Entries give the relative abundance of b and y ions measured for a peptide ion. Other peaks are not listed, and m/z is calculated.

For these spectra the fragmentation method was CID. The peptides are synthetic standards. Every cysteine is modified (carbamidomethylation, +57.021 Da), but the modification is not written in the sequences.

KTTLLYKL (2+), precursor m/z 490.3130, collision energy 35
```
851.524	100.0% "y7"
848.524	34.0% "b7"
750.476	42.0% "y6"
720.429	80.0% "b6"
649.428	12.0% "y5"
557.366	34.0% "b5"
536.344	14.0% "y4"
444.282	15.0% "b4"
426.265	34.0% "y7^2"
424.766	24.0% "b7^2"
423.260	26.0% "y3"
375.742	4.0% "y6^2"
331.198	2.0% "b3"
325.218	2.0% "y5^2"
279.186	11.0% "b5^2"
268.676	2.0% "y4^2"
260.197	27.0% "y2"
230.150	9.0% "b2"
```

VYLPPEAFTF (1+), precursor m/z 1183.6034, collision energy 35
```
1018.524	18.0% "b9"
921.472	31.0% "y8"
917.477	23.0% "b8"
808.388	100.0% "y7"
770.408	13.0% "b7"
711.335	3.0% "y6"
699.371	2.0% "b6"
```

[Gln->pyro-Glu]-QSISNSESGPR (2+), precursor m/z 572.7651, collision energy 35
```
970.411	3.0% "b10"
873.358	4.0% "b9"
833.375	43.0% "y8"
816.337	44.0% "b8"
746.343	37.0% "y7"
729.305	29.0% "b7"
632.300	100.0% "y6"
600.262	33.0% "b6"
545.268	42.0% "y5"
517.249	3.0% "y10^2"
513.230	34.0% "b5"
473.733	19.0% "y9^2"
417.191	44.0% "y8^2"
416.225	73.0% "y4"
399.187	38.0% "b4"
373.675	2.0% "y7^2"
329.193	53.0% "y3"
312.155	23.0% "b3"
273.138	3.0% "y5^2"
272.172	20.0% "y2"
175.119	3.0% "y1"
```

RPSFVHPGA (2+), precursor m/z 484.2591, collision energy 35
```
811.410	2.0% "y8"
724.389	100.0% "b6"
587.330	6.0% "b5"
439.735	21.0% "b8^2"
411.224	4.0% "b7^2"
406.208	5.0% "y8^2"
381.188	2.0% "y4"
362.698	11.0% "b6^2"
244.634	6.0% "b4^2"
244.129	66.0% "y3"
```

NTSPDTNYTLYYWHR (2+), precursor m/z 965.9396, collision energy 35
```
1756.760	8.0% "b14"
1715.781	4.0% "y13"
1628.749	33.0% "y12"
1619.701	2.0% "b13"
1531.696	5.0% "y11"
1433.622	5.0% "b12"
1416.670	32.0% "y10"
1315.622	15.0% "y9"
1270.559	6.0% "b11"
1201.579	17.0% "y8"
1107.495	3.0% "b10"
1038.516	33.0% "y7"
994.411	2.0% "b9"
937.468	28.0% "y6"
908.918	15.0% "y14^2"
893.364	5.0% "b8"
878.884	3.0% "b14^2"
858.394	53.0% "y13^2"
824.384	46.0% "y5"
814.878	100.0% "y12^2"
766.352	2.0% "y11^2"
730.300	2.0% "b7"
708.838	13.0% "y10^2"
661.320	39.0% "y4"
616.257	4.0% "b6"
601.293	1.0% "y8^2"
519.761	2.0% "y7^2"
515.210	2.0% "b5"
498.257	24.0% "y3"
312.178	3.0% "y2"
```

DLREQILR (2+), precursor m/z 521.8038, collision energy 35
```
868.489	4.0% "b7"
755.405	2.0% "b6"
658.388	3.0% "y5"
529.346	2.0% "y4"
464.290	100.0% "y7^2"
407.748	2.0% "y6^2"
175.119	3.0% "y1"
```

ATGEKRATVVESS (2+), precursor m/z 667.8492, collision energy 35
```
1162.606	6.0% "y11"
1142.616	11.0% "b11"
1013.574	39.0% "b10"
976.542	18.0% "y9"
914.505	44.0% "b9"
848.447	12.0% "y8"
815.437	11.0% "b8"
714.389	7.0% "b7"
643.352	13.0% "b6"
632.331	9.0% "y12^2"
621.309	6.0% "y6"
615.328	69.0% "b12^2"
581.807	23.0% "y11^2"
571.812	100.0% "b11^2"
553.296	3.0% "y10^2"
520.261	6.0% "y5"
507.291	29.0% "b10^2"
488.775	12.0% "y9^2"
487.251	4.0% "b5"
457.756	13.0% "b9^2"
421.193	7.0% "y4"
408.222	4.0% "b8^2"
359.156	8.0% "b4"
357.698	1.0% "b7^2"
322.124	3.0% "y3"
193.082	1.0% "y2"
```

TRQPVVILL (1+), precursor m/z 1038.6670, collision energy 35
```
937.619	20.0% "y8"
907.572	100.0% "b8"
794.488	40.0% "b7"
781.518	8.0% "y7"
681.404	22.0% "b6"
653.460	38.0% "y6"
582.336	7.0% "b5"
556.407	2.0% "y5"
457.338	4.0% "y4"
386.215	21.0% "b3"
358.270	5.0% "y3"
```